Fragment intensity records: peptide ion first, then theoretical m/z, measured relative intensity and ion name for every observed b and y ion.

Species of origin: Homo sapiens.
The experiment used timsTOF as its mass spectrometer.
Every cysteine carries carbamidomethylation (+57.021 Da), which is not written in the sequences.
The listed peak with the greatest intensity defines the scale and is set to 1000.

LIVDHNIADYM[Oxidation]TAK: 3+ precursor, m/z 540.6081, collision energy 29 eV
<pre>
815.36 (rel. int. 84) [y7]
753.87 (rel. int. 944) [y13++]
744.32 (rel. int. 224) [y6]
697.32 (rel. int. 1000) [y12++]
692.37 (rel. int. 243) [b6]
647.79 (rel. int. 607) [y11++]
629.30 (rel. int. 486) [y5]
590.28 (rel. int. 832) [y10++]
466.23 (rel. int. 729) [y4]
441.27 (rel. int. 673) [b4]
326.24 (rel. int. 439) [b3]
319.20 (rel. int. 813) [y3]
</pre>

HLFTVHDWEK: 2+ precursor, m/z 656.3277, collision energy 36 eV
<pre>
1174.59 (rel. int. 849) [y9]
1061.51 (rel. int. 368) [y8]
914.44 (rel. int. 528) [y7]
813.39 (rel. int. 1000) [y6]
714.32 (rel. int. 226) [y5]
598.33 (rel. int. 840) [b5]
577.26 (rel. int. 962) [y4]
499.27 (rel. int. 245) [b4]
462.23 (rel. int. 387) [y3]
</pre>

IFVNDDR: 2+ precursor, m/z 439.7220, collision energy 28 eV
<pre>
765.35 (rel. int. 803) [y6]
618.28 (rel. int. 1000) [y5]
519.22 (rel. int. 245) [y4]
405.17 (rel. int. 50) [y3]
290.15 (rel. int. 186) [y2]
261.16 (rel. int. 45) [b2]
175.12 (rel. int. 18) [y1]
</pre>

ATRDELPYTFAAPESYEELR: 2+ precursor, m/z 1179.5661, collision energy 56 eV
<pre>
1311.62 (rel. int. 134) [y11]
1093.52 (rel. int. 646) [y9]
796.38 (rel. int. 561) [y6]
686.35 (rel. int. 598) [b6]
573.26 (rel. int. 976) [b5]
444.22 (rel. int. 1000) [b4]
417.25 (rel. int. 756) [y3]
</pre>

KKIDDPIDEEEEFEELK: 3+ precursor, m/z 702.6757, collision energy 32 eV
<pre>
1181.52 (rel. int. 228) [y9]
1054.54 (rel. int. 333) [b9]
989.46 (rel. int. 430) [y16++]
923.44 (rel. int. 316) [y7]
794.39 (rel. int. 544) [y6]
753.85 (rel. int. 1000) [y12++]
665.35 (rel. int. 553) [y5]
656.82 (rel. int. 684) [b11++]
600.34 (rel. int. 123) [b5]
592.30 (rel. int. 930) [b10++]
485.31 (rel. int. 500) [b4]
463.25 (rel. int. 728) [b8++]
405.74 (rel. int. 430) [b7++]
</pre>

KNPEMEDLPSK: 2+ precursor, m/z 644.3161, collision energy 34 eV
<pre>
1159.53 (rel. int. 92) [y10]
1045.49 (rel. int. 500) [y9]
957.43 (rel. int. 458) [b8]
948.43 (rel. int. 758) [y8]
844.35 (rel. int. 833) [b7]
819.39 (rel. int. 758) [y7]
729.32 (rel. int. 242) [b6]
688.35 (rel. int. 950) [y6]
600.28 (rel. int. 417) [b5]
559.31 (rel. int. 433) [y5]
444.28 (rel. int. 1000) [y4]
331.20 (rel. int. 658) [y3]
</pre>

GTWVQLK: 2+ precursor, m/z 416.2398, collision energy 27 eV
<pre>
673.40 (rel. int. 674) [y5]
487.32 (rel. int. 1000) [y4]
444.22 (rel. int. 674) [b4]
388.26 (rel. int. 769) [y3]
260.20 (rel. int. 916) [y2]
</pre>

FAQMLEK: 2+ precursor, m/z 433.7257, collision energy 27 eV
<pre>
719.38 (rel. int. 662) [y6]
648.34 (rel. int. 591) [y5]
520.28 (rel. int. 1000) [y4]
389.24 (rel. int. 617) [y3]
276.16 (rel. int. 506) [y2]
</pre>

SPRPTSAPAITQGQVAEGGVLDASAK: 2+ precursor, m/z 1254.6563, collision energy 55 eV
<pre>
1017.52 (rel. int. 810) [y11]
978.54 (rel. int. 635) [b10]
865.45 (rel. int. 937) [b9]
817.44 (rel. int. 635) [y9]
760.42 (rel. int. 524) [y8]
604.33 (rel. int. 333) [y6]
539.29 (rel. int. 1000) [b5]
376.22 (rel. int. 190) [y4]
</pre>

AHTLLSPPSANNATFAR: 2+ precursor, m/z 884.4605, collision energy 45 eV
<pre>
1232.60 (rel. int. 358) [y12]
1145.57 (rel. int. 242) [y11]
1048.52 (rel. int. 1000) [y10]
951.46 (rel. int. 221) [y9]
623.35 (rel. int. 400) [b6]
536.32 (rel. int. 558) [b5]
423.24 (rel. int. 811) [b4]
393.22 (rel. int. 863) [y3]
310.15 (rel. int. 863) [b3]
</pre>

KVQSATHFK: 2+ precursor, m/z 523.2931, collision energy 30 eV
<pre>
917.48 (rel. int. 600) [y8]
818.42 (rel. int. 625) [y7]
752.40 (rel. int. 442) [b7]
690.36 (rel. int. 558) [y6]
615.35 (rel. int. 958) [b6]
431.24 (rel. int. 1000) [y3]
356.23 (rel. int. 683) [b3]
294.18 (rel. int. 592) [y2]
</pre>

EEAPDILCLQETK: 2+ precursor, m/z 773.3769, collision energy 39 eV
<pre>
1287.66 (rel. int. 299) [y11]
1216.62 (rel. int. 418) [y10]
1169.55 (rel. int. 219) [b10]
1119.57 (rel. int. 323) [y9]
1004.54 (rel. int. 343) [y8]
928.41 (rel. int. 393) [b8]
891.46 (rel. int. 537) [y7]
778.38 (rel. int. 1000) [y6]
768.38 (rel. int. 124) [b7]
655.29 (rel. int. 597) [b6]
618.35 (rel. int. 323) [y5]
542.21 (rel. int. 259) [b5]
505.26 (rel. int. 229) [y4]
377.20 (rel. int. 338) [y3]
330.13 (rel. int. 254) [b3]
259.09 (rel. int. 483) [b2]
248.16 (rel. int. 254) [y2]
</pre>